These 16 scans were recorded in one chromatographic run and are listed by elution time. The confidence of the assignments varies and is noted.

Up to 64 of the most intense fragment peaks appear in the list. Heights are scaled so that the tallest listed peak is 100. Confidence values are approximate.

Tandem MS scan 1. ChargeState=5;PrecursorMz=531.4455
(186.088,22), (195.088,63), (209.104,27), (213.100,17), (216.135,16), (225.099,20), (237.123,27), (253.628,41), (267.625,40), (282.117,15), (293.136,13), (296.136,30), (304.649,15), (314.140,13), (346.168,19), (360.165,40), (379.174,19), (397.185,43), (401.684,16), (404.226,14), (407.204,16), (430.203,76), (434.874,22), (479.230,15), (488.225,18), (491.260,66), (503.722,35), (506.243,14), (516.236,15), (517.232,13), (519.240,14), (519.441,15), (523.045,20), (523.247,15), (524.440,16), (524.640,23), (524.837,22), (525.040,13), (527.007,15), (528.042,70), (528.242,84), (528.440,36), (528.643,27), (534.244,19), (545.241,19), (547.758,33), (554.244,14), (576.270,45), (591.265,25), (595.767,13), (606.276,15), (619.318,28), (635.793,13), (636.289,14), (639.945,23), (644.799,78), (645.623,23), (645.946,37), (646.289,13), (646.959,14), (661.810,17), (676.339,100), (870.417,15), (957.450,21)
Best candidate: HGTTHGQTADTTRHGHSGHGQSTQR selected as M+1
Match confidence: fairly confident
Alternative assignments: none in contention
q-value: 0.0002; Organism: Homo sapiens; Precursor neutral mass: 2652.191 Da (M+1 peak); Order not fixed by the main ion series: H1-G2, T8-D10, T12-R13, T23-R25
Ions assigned: {"186.088": "internal GQ", "195.088": "b2", "225.099": "internal HS", "267.625": "b5++", "296.136": "b3", "360.165": "b7++", "379.174": "b4-H2O", "397.185": "b4", "401.684": "b8-H2O++", "404.226": "y3", "407.204": "y7++", "430.203": "y12+++", "479.230": "y9++", "491.260": "y4", "503.722": "b10++", "516.236": "b5-H2O", "534.244": "b5", "545.241": "b11-H2O++", "547.758": "y10++", "554.244": "b11++", "576.270": "y11++", "591.265": "b6", "595.767": "b12-H2O++", "619.318": "y5", "635.793": "y12-H2O++", "636.289": "y12-NH3++", "644.799": "y12++", "676.339": "y6", "870.417": "y8", "957.450": "y9"}

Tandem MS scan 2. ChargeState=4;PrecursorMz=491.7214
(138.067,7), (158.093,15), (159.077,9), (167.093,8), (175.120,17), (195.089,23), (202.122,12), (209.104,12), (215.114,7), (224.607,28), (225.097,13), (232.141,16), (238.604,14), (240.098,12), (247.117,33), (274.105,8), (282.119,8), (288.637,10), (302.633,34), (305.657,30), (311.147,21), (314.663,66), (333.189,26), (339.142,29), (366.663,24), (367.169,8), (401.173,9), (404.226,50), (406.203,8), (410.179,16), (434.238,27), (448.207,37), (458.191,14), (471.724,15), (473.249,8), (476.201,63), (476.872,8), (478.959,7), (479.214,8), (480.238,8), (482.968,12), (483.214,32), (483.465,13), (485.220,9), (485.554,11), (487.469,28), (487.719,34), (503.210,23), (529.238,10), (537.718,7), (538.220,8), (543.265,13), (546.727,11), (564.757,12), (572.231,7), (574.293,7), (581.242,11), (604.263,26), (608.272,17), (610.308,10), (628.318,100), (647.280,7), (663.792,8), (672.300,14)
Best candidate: HGSGHQQSADSSR[Deamidated]HSATGR
Match confidence: fairly confident
Alternative assignments: none in contention
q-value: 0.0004; Organism: Homo sapiens; Precursor neutral mass: 1962.856 Da; Order not fixed by the main ion series: H1-G2, A9-D10, S12-R13, H14-S15
Ions assigned: {"158.093": "y1-NH3", "159.077": "internal SA", "167.093": "a2", "175.120": "y1", "195.089": "b2", "215.114": "y2-NH3", "225.097": "internal HS", "232.141": "y2", "238.604": "b5++", "274.105": "internal SAD", "282.119": "b3", "302.633": "b6++", "305.657": "y6-H2O++", "311.147": "a4", "314.663": "y6++", "333.189": "y3", "339.142": "b4", "366.663": "b7++", "401.173": "b8-H2O++", "404.226": "y4", "410.179": "b8++", "448.207": "a5", "458.191": "b5-H2O", "471.724": "y9-NH3++", "473.249": "y5-H2O", "476.201": "b5", "480.238": "y9++", "487.469": "parent-NH3++++", "487.719": "parent-NH3++++ isotope", "503.210": "b10++", "529.238": "y10-NH3++", "537.718": "b11-H2O++", "538.220": "b11-H2O++ isotope", "546.727": "b11++", "564.757": "y11-NH3++", "581.242": "b12-H2O++", "604.263": "b6", "608.272": "y12-NH3++", "610.308": "y6-H2O", "628.318": "y6", "672.300": "y13-NH3++"}

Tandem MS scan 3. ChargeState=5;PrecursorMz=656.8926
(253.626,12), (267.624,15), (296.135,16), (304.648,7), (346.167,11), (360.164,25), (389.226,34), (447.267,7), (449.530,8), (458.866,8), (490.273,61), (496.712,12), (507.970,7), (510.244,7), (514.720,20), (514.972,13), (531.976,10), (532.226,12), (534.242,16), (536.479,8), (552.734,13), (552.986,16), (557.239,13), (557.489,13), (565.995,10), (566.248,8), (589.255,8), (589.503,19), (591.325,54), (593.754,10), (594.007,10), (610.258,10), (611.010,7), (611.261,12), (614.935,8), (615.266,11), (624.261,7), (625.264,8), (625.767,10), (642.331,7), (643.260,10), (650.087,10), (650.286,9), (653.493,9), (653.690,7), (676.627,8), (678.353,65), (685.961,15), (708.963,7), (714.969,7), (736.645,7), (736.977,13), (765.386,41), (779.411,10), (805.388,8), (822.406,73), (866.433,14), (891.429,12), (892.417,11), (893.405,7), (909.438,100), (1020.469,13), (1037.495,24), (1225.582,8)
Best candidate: HGTTHGQTGDTSGHSQSGHGQSTQSGSSTTGR[Deamidated]R
Match confidence: fairly confident
Alternative assignments: HGTTHGQTGDTSGHSQSGHGQSTQSGSSTTGRR[Deamidated], doubtful
Same sequence; the site is what is uncertain.
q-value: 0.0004; Organism: Homo sapiens; Precursor neutral mass: 3279.427 Da; Order not fixed by the main ion series: H1-T3, T4-H5, G6-Q7, T8-D10, T11-H14, S15-H19, G20-Q21, G31-R33
Ions assigned, assuming the first: {"267.624": "b5++", "296.135": "b3", "360.164": "b7++", "389.226": "y3", "458.866": "b14+++", "490.273": "y4", "496.712": "b10++", "510.244": "y10-H2O++", "534.242": "b5", "591.325": "y5", "610.258": "b13-H2O++", "624.261": "b19+++", "653.493": "parent-NH3^5", "653.690": "parent-NH3^5 isotope", "678.353": "y6", "685.961": "b21+++", "714.969": "b22+++", "765.386": "y7", "805.388": "y8-NH3", "822.406": "y8", "891.429": "y9-H2O", "892.417": "y9-NH3", "909.438": "y9", "1020.469": "y10-NH3", "1037.495": "y10", "1225.582": "y12"}

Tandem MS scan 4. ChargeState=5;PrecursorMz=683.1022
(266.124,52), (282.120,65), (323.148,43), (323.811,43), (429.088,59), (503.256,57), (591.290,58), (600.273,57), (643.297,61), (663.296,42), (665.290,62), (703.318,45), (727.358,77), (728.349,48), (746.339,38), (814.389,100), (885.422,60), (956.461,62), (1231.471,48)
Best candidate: AGHGHSAESSRQSGTHHAEN[Deamidated]SSGGQAASSHEQAR
Match confidence: doubtful
Alternative assignments: AGHGHSAESSRQSGTHHAENSSGGQAASSHEQAR selected as M+1, doubtful; AGHGHSAESSRQSGTHHAENSSGGQ[Deamidated]AASSHEQAR, doubtful; AGHGHSAESSRQ[Deamidated]SGTHHAENSSGGQAASSHEQAR, doubtful
The extra dalton could be deamidation or an isotope peak.
Precursor neutral mass: 3410.475 Da
Ions assigned, assuming the first: {"266.124": "b3", "282.120": "internal GHS", "323.148": "b4", "503.256": "y4", "600.273": "b7-H2O", "643.297": "y13++", "727.358": "y6", "814.389": "y7", "885.422": "y8", "956.461": "y9"}

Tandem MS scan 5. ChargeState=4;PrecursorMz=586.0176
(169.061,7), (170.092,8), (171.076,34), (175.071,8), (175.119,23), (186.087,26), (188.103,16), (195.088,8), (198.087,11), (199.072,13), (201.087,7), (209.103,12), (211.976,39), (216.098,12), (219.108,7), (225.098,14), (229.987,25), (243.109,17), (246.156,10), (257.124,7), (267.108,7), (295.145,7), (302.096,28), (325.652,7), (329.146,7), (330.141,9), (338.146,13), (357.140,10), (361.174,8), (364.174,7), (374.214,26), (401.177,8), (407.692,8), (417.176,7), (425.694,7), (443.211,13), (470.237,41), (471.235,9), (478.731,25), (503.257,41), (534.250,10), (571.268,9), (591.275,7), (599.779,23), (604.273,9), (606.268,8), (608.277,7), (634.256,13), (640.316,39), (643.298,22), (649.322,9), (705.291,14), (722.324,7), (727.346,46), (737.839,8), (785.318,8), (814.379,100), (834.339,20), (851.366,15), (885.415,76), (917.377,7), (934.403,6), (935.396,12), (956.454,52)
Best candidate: QSGTR[Deamidated]HAETSSGGQAASSHEQAR
Match confidence: fairly confident
Alternative assignments: none in contention
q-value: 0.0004; Organism: Homo sapiens; Precursor neutral mass: 2340.041 Da; Order not fixed by the main ion series: Q1-S2, G3-R5, H6-S10, G13-Q14
Ions assigned: {"175.071": "internal SS", "175.119": "y1", "186.087": "internal GQ", "188.103": "a2", "198.087": "b2-H2O", "199.072": "b2-NH3", "201.087": "internal AE", "209.103": "internal HA", "216.098": "b2", "225.098": "internal SH", "243.109": "internal GGQ", "246.156": "y2", "257.124": "b5-H2O++", "267.108": "internal HE", "325.652": "b6-H2O++", "329.146": "internal EQA", "330.141": "internal SGGQ", "338.146": "internal HAE", "357.140": "b4-NH3", "361.174": "b7-H2O++", "364.174": "y6++", "374.214": "y3", "407.692": "y7++", "425.694": "b8-H2O++", "443.211": "y8++", "478.731": "y9++", "503.257": "y4", "534.250": "y10-NH3++", "571.268": "y11++", "599.779": "y12++", "604.273": "y18+++", "640.316": "y5", "643.298": "y13++", "722.324": "b7-NH3", "727.346": "y6", "814.379": "y7", "851.366": "b18++", "885.415": "y8", "956.454": "y9"}

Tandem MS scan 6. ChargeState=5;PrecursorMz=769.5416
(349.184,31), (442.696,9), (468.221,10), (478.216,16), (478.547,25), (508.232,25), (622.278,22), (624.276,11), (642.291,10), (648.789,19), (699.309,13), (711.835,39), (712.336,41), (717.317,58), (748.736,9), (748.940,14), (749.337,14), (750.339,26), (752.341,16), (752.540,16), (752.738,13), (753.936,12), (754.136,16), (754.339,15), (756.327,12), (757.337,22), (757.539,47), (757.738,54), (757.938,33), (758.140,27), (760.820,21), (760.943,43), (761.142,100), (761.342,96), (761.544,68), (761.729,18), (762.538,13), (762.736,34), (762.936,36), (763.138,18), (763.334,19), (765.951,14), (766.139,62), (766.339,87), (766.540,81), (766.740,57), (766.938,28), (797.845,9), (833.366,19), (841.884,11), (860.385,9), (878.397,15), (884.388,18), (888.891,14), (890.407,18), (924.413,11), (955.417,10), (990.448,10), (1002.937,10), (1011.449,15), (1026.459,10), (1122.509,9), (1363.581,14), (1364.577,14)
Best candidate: HTQTSSGGQAASSHEQARSSAGERHGSHHQQSADSSR selected as M+2
Match confidence: leaning
Alternative assignments: HTQTSSGGQAASSHEQ[Deamidated]ARSSAGERHGSHHQQSADSSR selected as M+1, doubtful; HTQTSSGGQAASSHEQARSSAGERHGSHHQ[Deamidated]QSADSSR selected as M+1, doubtful
The extra dalton could be deamidation or an isotope peak.
Organism: Homo sapiens; Precursor neutral mass: 3842.672 Da (M+2 peak)
Ions assigned, assuming the first: {"349.184": "y3", "442.696": "b9++", "468.221": "b4", "478.216": "b10++", "478.547": "y13+++", "508.232": "y9++", "622.278": "y6", "624.276": "b6-H2O", "642.291": "b6", "648.789": "y12++", "699.309": "b7", "717.317": "y13++", "750.339": "y7", "756.327": "b8", "797.845": "b16++", "833.366": "b17++", "860.385": "y8-H2O", "878.397": "y8", "884.388": "b9", "955.417": "b10", "1026.459": "b11"}

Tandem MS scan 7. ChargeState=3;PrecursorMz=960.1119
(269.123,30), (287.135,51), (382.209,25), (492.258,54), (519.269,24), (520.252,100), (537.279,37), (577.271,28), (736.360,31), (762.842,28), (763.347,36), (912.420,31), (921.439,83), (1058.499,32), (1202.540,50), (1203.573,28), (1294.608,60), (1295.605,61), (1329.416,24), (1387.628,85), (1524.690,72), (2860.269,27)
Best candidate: QGTIHGQTGDTTRHGQSGHGQSTQTGSR selected as M+1
Match confidence: tentative
Alternative assignments: QGTIHGQ[Deamidated]TGDTTRHGQSGHGQSTQTGSR, doubtful; QGTIHGQTGDTTRHGQ[Deamidated]SGHGQSTQTGSR, doubtful
The extra dalton could be deamidation or an isotope peak.
Organism: Homo sapiens; Precursor neutral mass: 2877.314 Da (M+1 peak)
Ions assigned, assuming the first: {"269.123": "b3-H2O", "287.135": "b3", "382.209": "b4-H2O", "519.269": "b5-H2O", "520.252": "b5-NH3", "537.279": "b5", "577.271": "b6-NH3", "736.360": "y7", "762.842": "y15++", "763.347": "y15++ isotope", "921.439": "y9", "1058.499": "y10", "1387.628": "y14", "1524.690": "y15"}

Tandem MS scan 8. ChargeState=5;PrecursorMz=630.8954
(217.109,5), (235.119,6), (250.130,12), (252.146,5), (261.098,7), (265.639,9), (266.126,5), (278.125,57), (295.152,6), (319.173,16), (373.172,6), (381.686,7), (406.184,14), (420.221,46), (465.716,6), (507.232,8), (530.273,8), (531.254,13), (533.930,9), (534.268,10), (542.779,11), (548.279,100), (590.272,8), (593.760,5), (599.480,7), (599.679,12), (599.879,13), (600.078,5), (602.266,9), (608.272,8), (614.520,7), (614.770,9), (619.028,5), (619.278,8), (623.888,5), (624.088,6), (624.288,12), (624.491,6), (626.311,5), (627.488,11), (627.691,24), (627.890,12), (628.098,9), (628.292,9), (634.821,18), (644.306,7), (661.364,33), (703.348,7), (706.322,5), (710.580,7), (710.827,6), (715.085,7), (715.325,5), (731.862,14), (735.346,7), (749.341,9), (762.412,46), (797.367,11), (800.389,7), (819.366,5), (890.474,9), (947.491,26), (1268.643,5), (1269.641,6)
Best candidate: R[Deamidated]HQTTHGQTGDTTEHGHPSHGQTIQTGSR
Match confidence: fairly confident
Alternative assignments: none in contention
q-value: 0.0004; Organism: Homo sapiens; Precursor neutral mass: 3149.441 Da; Order not fixed by the main ion series: Q3-H6, G7-Q8, T9-D11, T12-E14, P18-S19, G27-R29
Ions assigned: {"235.119": "internal HP", "265.639": "y5-H2O++", "266.126": "internal HQ", "278.125": "b2-NH3", "295.152": "b2", "319.173": "y3", "373.172": "b6-NH3++", "381.686": "b6++", "406.184": "b3-NH3", "420.221": "y4", "465.716": "b8-NH3++", "507.232": "b4-NH3", "530.273": "y5-H2O", "531.254": "y5-NH3", "533.930": "y15+++", "534.268": "y10-NH3++", "542.779": "y10++", "548.279": "y5", "599.480": "y28^5", "599.679": "y28^5 isotope", "599.879": "y28^5 2nd isotope", "600.078": "y28^5 3rd isotope", "602.266": "b11-NH3++", "626.311": "y12-NH3++", "627.488": "parent-NH3^5", "627.691": "parent-NH3^5 isotope", "627.890": "parent-NH3^5 2nd isotope", "634.821": "y12++", "644.306": "y18+++", "661.364": "y6", "703.348": "y13++", "731.862": "y14++", "735.346": "y21+++", "762.412": "y7", "800.389": "y15++", "890.474": "y8", "947.491": "y9", "1268.643": "y12", "1269.641": "y12 isotope"}

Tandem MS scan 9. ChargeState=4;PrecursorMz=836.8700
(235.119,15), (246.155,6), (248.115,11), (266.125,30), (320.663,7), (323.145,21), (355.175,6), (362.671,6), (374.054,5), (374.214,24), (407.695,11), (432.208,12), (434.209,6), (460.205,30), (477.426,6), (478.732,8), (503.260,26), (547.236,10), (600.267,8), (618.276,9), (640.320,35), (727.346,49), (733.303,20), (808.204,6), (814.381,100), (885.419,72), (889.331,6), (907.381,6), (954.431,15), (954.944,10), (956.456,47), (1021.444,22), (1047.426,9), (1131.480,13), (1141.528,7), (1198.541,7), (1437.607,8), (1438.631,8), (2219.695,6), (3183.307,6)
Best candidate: AGHGHSADSSRQ[Deamidated]SGTPHAETSSGGQAASSHEQAR
Match confidence: fairly confident
Alternative assignments: AGHGHSADSSRQSGTPHAETSSGGQAASSHEQAR selected as M+1, doubtful
The extra dalton could be deamidation or an isotope peak.
Organism: Homo sapiens; Precursor neutral mass: 3343.451 Da; Order not fixed by the main ion series: A1-H3, R11-T15, P16-S22, G24-Q25, A33-R34
Ions assigned, assuming the first: {"235.119": "internal PH", "246.155": "y2", "248.115": "b3-H2O", "266.125": "b3", "320.663": "y5++", "323.145": "b4", "355.175": "y6-H2O++", "374.214": "y3", "407.695": "y7++", "432.208": "a5", "434.209": "y8-H2O++", "460.205": "b5", "478.732": "y9++", "503.260": "y4", "547.236": "b6", "600.267": "b7-H2O", "618.276": "b7", "640.320": "y5", "727.346": "y6", "733.303": "b8", "814.381": "y7", "885.419": "y8", "907.381": "b10", "954.431": "y19++", "956.456": "y9", "1021.444": "b21-H2O++", "1141.528": "y11", "1198.541": "y12", "1437.607": "b15"}

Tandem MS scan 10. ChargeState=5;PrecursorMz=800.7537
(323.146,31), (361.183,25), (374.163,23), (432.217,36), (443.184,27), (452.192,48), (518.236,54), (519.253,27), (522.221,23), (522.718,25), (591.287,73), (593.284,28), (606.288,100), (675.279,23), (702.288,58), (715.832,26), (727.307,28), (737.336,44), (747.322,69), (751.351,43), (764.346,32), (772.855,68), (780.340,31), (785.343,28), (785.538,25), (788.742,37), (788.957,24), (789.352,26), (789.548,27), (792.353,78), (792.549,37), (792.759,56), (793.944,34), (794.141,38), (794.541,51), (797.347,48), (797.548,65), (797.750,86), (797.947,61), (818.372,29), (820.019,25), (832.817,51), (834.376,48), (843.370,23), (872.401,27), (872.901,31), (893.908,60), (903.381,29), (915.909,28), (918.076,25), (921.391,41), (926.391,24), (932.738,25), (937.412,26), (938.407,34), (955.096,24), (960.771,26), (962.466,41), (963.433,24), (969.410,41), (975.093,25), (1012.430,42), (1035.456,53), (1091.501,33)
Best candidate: AGHGHSAESSRQSGTHHAENSSGGQAASSHEQ[Deamidated]ARSSAGER selected as M+1
Match confidence: fairly confident
Alternative assignments: none in contention
Organism: Homo sapiens; Precursor neutral mass: 3998.732 Da (M+1 peak); Order not fixed by the main ion series: A1-G4, H5-E8, R11-S21, G23-Q25, A27-H30, Q32-R34, G38-R40
Ions assigned: {"323.146": "b4", "361.183": "y3", "374.163": "b8++", "432.217": "y4", "452.192": "b10-H2O++", "519.253": "y5", "606.288": "y6", "737.336": "y14++", "747.322": "b8", "764.346": "y15-NH3++", "772.855": "y15++", "785.343": "b16-H2O++", "893.908": "y18++", "903.381": "b10-H2O", "921.391": "b10", "937.412": "y19++", "962.466": "y9", "1091.501": "y10"}

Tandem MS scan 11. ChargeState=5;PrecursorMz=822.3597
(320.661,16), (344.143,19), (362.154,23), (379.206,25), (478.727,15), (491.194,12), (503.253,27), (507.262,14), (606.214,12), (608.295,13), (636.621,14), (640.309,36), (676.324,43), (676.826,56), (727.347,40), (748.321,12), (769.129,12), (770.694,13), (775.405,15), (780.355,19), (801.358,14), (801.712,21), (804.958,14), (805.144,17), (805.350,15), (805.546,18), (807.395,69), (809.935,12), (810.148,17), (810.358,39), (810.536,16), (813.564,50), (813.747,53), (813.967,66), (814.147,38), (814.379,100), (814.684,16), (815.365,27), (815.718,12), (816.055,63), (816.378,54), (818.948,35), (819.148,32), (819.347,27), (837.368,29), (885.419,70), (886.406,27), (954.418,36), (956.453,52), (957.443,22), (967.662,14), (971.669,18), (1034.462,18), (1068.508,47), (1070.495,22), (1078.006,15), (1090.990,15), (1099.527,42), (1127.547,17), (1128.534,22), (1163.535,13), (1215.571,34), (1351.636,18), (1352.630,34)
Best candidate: SHHEDRAGHGHSADSSRQSGTPHAETSSGGQAASSHEQAR selected as M+3
Match confidence: tentative
Alternative assignments: SHHEDRAGHGHSADSSRQ[Deamidated]SGTPHAETSSGGQAASSHEQAR selected as M+2, doubtful
The extra dalton could be deamidation or an isotope peak.
Organism: Homo sapiens; Precursor neutral mass: 4106.762 Da (M+3 peak)
Ions assigned, assuming the first: {"320.661": "y5++", "344.143": "b3-H2O", "362.154": "b3", "478.727": "y9++", "491.194": "b4", "503.253": "y4", "606.214": "b5", "636.621": "y19+++", "640.309": "y5", "727.347": "y6", "814.379": "y7", "815.365": "b7-H2O", "837.368": "y17++", "885.419": "y8", "954.418": "y19++", "956.453": "y9"}

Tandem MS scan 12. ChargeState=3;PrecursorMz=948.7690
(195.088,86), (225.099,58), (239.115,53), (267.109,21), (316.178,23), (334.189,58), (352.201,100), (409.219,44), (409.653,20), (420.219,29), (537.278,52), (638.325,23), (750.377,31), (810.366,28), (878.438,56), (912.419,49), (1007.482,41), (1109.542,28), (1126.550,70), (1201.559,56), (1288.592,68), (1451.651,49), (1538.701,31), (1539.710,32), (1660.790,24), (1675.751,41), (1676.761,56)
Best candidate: ITHGQTGDTTRHSYSGHEQTTQTGSR selected as M+1
Match confidence: fairly confident
Alternative assignments: none in contention
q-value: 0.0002; Organism: Homo sapiens; Precursor neutral mass: 2843.285 Da (M+1 peak); Order not fixed by the main ion series: I1-H3, G7-D8, T9-R11, G16-H17, T20-Q22, T23-R26
Ions assigned: {"195.088": "internal HG", "225.099": "internal HS", "239.115": "internal TH", "267.109": "internal HE", "334.189": "b3-H2O", "352.201": "b3", "409.219": "b4", "420.219": "y4", "537.278": "b5", "638.325": "b6", "750.377": "y7", "810.366": "b8", "878.438": "y8", "1007.482": "y9", "1201.559": "y11", "1288.592": "y12", "1451.651": "y13", "1538.701": "y14", "1539.710": "y14 isotope", "1675.751": "y15", "1676.761": "y15 isotope"}

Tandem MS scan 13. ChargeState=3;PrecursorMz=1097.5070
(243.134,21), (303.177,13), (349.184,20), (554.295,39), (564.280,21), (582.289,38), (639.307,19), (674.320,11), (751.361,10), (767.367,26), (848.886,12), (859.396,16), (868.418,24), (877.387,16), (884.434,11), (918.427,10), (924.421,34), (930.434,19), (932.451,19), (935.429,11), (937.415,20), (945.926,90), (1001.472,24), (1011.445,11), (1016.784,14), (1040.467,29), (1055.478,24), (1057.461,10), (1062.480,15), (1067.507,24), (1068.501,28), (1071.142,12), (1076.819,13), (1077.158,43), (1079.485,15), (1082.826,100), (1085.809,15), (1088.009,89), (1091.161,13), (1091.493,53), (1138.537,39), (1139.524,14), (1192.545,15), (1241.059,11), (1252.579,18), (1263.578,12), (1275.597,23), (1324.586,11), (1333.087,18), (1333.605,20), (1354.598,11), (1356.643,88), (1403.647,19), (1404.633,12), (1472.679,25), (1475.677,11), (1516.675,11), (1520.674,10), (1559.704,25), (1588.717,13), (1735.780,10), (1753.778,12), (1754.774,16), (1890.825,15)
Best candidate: LETTHGQTGDTTRHGHSGYGQSTQ[Deamidated]TGSRSSR selected as M+2
Match confidence: leaning
Alternative assignments: LETTHGQTGDTTRHGHSGYGQ[Deamidated]STQTGSRSSR selected as M+2, doubtful
Organism: Homo sapiens; Precursor neutral mass: 3289.499 Da (M+2 peak)
Ions assigned, assuming the first: {"243.134": "b2", "349.184": "y3", "554.295": "a5", "564.280": "b5-H2O", "582.289": "b5", "639.307": "b6", "767.367": "b7", "848.886": "y16++", "868.418": "b8", "877.387": "y17++", "945.926": "y18++", "1040.467": "b10", "1067.507": "y10", "1091.161": "parent-NH3+++", "1091.493": "parent-NH3+++ isotope", "1252.579": "y12", "1472.679": "y14", "1559.704": "y15", "1735.780": "y17-H2O", "1753.778": "y17", "1754.774": "y17 isotope", "1890.825": "y18"}

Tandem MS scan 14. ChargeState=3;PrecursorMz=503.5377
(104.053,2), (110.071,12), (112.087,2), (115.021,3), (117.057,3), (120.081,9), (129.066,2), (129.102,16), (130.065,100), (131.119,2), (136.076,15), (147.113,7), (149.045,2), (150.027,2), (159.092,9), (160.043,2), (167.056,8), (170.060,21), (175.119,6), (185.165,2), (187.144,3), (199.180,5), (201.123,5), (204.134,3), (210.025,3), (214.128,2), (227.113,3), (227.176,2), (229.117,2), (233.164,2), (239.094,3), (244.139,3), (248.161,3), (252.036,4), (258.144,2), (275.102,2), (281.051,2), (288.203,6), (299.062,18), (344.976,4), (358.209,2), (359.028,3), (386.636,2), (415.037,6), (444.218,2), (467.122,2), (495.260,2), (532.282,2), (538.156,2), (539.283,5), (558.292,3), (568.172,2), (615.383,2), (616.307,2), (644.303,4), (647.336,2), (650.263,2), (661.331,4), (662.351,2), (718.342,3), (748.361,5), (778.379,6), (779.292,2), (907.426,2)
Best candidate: SRAEAESWYQTK plus an iron(III) ion in place of three protons (+52.911 Da), site not determined
Match confidence: tentative
Alternative assignments: none in contention
Precursor neutral mass: 1507.591 Da
Ions assigned: {"112.087": "R-NH3 immonium", "129.102": "y1-H2O", "136.076": "Y immonium", "147.113": "y1", "159.092": "W immonium", "227.113": "b2-NH3", "244.139": "b2", "248.161": "y2", "358.209": "y3-H2O", "539.283": "y4", "568.172": "b5"}

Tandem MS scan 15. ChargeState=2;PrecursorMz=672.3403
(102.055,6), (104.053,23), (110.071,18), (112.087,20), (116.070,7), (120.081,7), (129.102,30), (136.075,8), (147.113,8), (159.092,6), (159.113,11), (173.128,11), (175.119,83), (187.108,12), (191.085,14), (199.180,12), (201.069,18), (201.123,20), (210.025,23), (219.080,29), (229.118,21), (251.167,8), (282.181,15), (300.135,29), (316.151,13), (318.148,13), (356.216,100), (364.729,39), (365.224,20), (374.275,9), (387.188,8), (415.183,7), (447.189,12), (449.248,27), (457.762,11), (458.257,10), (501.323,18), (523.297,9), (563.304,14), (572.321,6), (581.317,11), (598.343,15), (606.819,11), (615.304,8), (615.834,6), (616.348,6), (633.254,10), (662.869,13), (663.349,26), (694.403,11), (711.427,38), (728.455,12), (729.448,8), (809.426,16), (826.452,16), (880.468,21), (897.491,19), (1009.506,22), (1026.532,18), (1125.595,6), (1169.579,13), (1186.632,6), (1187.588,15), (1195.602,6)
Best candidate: MSVEADIN[Ammonia-loss]GLRR
Match confidence: leaning
Alternative assignments: none in contention
Precursor neutral mass: 1342.666 Da
Ions assigned: {"102.055": "E immonium", "104.053": "M immonium", "112.087": "R-NH3 immonium", "159.113": "internal SV-CO", "175.119": "y1", "187.108": "internal SV", "191.085": "a2", "201.069": "b2-H2O", "201.123": "internal VE-CO", "219.080": "b2", "229.118": "internal VE", "300.135": "b3-H2O", "316.151": "internal SVE", "318.148": "b3", "356.216": "y6++", "387.188": "internal SVEA", "415.183": "internal VEAD", "447.189": "b4", "449.248": "y8++", "501.323": "y4", "563.304": "y10++", "581.317": "y5-NH3", "598.343": "y5", "606.819": "y11++", "633.254": "b6", "694.403": "y6-NH3", "711.427": "y6", "809.426": "y7-NH3", "826.452": "y7", "880.468": "y8-NH3", "897.491": "y8", "1009.506": "y9-NH3", "1026.532": "y9", "1125.595": "y10", "1195.602": "y11-NH3"}

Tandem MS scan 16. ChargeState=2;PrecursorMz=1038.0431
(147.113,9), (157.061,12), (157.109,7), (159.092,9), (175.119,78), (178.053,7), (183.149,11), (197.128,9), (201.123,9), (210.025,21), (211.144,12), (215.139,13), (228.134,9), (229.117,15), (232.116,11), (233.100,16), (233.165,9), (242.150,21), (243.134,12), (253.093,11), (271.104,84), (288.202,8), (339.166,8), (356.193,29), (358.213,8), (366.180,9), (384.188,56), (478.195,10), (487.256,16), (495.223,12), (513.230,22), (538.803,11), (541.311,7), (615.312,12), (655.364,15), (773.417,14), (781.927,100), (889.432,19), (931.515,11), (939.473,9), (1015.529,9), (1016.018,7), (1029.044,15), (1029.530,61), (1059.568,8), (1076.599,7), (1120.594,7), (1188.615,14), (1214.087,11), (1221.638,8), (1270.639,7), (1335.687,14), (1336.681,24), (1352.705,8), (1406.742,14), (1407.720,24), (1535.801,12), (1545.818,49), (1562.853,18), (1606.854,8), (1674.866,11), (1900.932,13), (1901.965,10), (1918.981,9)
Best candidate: [Formyl]-QNLEPLFEQYINNLRR
Match confidence: tentative
Alternative assignments: none in contention
Precursor neutral mass: 2074.072 Da
Ions assigned: {"157.061": "b1", "157.109": "y1-H2O", "175.119": "y1", "183.149": "internal PL-CO", "211.144": "internal PL", "215.139": "internal LE-CO", "228.134": "internal NL", "243.134": "internal LE", "253.093": "b2-H2O", "271.104": "b2", "356.193": "a3", "358.213": "internal PLF", "366.180": "b3-H2O", "384.188": "b3", "487.256": "internal EPLF", "495.223": "b4-H2O", "513.230": "b4", "538.803": "y8++", "615.312": "internal PLFEQ", "655.364": "y5-NH3", "773.417": "y12-NH3++", "781.927": "y12++", "931.515": "y7-NH3", "1029.044": "parent-H2O++", "1029.530": "parent-NH3++", "1059.568": "y8-NH3", "1076.599": "y8", "1188.615": "y9-NH3", "1335.687": "y10-NH3", "1352.705": "y10", "1545.818": "y12-NH3", "1562.853": "y12", "1674.866": "y13-NH3", "1901.965": "y15-NH3"}

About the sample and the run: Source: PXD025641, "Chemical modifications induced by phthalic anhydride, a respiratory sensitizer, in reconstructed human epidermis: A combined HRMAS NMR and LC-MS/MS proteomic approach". Taxonomy: Homo sapiens. Conditions of this sample: material: reconstructed human epidermis; treatment: phthalic anhydride (13C). Proteins were cut into peptides with trypsin. Spectra were acquired on Q Exactive HF.